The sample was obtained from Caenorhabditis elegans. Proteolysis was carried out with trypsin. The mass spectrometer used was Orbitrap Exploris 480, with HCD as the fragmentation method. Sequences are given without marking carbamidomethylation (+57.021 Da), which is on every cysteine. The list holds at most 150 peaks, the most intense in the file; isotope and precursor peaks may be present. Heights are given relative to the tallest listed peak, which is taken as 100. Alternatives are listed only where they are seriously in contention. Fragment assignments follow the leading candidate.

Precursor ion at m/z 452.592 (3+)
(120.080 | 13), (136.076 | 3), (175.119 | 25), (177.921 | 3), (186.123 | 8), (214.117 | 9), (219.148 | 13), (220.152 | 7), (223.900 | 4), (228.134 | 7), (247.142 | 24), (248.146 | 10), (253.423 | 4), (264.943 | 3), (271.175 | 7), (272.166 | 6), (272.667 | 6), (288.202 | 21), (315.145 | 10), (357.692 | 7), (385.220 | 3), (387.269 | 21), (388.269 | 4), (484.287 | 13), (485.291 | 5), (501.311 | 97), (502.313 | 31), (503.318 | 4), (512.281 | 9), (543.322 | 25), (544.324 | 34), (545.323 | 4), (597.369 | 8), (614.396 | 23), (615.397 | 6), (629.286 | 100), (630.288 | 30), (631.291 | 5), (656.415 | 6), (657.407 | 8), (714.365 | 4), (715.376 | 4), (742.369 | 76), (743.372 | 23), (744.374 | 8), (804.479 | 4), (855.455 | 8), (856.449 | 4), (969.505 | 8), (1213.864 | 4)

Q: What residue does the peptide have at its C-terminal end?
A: R = arginine.

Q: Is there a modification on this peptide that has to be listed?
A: No, there is none to report.

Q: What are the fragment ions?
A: b_2-NH3(2+) at 120.08; y_1 at 175.12; internal NV-CO at 186.12; internal NV at 214.12; internal LN at 228.13; y_2-NH3 at 271.18; y_2 at 288.20; b_5(2+) at 315.15; b_3 at 385.22; y_3 at 387.27; y_3 iso1 at 388.27; y_4-NH3 at 484.29; y_4-NH3 iso1 at 485.29; y_4 at 501.31; y_4 iso1 at 502.31; y_4 iso2 at 503.32; y_5-NH3 at 597.37; y_5 at 614.40; y_5 iso1 at 615.40; b_5 at 629.29; b_5 iso1 at 630.29; b_5 iso2 at 631.29; b_6 at 742.37; b_6 iso1 at 743.37; b_6 iso2 at 744.37; b_7 at 855.46; b_8 at 969.51

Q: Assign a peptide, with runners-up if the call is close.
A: VREEDLLNVIR
Confidence: confident, 99%
Also possible: -

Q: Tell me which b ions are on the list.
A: b3, b5, b6, b7 and b8.

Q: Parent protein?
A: Retinoblastoma-like protein homolog lin-35 (lin-35, G5EDT1), residues 596 to 606.